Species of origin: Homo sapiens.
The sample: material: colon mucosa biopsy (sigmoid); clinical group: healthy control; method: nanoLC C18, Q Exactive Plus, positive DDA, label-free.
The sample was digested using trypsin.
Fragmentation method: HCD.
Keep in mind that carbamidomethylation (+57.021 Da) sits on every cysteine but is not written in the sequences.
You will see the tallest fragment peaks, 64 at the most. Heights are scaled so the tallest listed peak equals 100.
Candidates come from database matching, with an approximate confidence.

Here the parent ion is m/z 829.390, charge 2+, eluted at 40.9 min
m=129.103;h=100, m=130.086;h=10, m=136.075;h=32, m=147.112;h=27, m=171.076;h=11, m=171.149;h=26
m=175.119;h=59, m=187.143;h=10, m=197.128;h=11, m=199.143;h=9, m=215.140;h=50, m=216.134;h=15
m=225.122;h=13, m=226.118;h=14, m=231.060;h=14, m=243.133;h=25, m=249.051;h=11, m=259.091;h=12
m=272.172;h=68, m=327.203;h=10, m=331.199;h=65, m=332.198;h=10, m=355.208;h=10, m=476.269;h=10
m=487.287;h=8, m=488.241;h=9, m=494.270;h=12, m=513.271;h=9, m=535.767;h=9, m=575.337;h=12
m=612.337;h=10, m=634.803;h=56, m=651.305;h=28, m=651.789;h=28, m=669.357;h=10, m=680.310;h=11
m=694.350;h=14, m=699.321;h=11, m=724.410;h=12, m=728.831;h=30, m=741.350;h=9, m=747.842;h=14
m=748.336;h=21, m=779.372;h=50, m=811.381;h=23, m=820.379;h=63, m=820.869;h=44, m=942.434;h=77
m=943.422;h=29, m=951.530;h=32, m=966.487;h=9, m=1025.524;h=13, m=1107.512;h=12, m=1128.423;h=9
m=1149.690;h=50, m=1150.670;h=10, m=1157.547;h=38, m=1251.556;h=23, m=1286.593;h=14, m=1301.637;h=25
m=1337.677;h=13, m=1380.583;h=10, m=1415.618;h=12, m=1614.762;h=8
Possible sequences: {"ELEESKYQYSEPR": "99%"}
Formula: C72H108N18O27 | Monoisotopic mass: 1656.7631 Da | Explained intensity: 46% | Order taken from the database: E1-L2, S10-E11
Labelled peaks: 942.434 = y7+, 272.172 = y2+, 820.379 = precursor-H2O++, 175.119 = y1+, 634.803 = y10-H2O++, 215.140 = a2+, 779.372 = y6+, 820.869 = precursor-NH3++, 1157.547 = y9+, 136.075 = imm. Y, 651.305 = y5+, 243.133 = b2+, 216.134 = int SK, 1286.593 = y10+, 225.122 = b2-H2O+, 1415.618 = y11+, 259.091 = int EE, 699.321 = b6-NH3+, 535.767 = y8++, 488.241 = y4+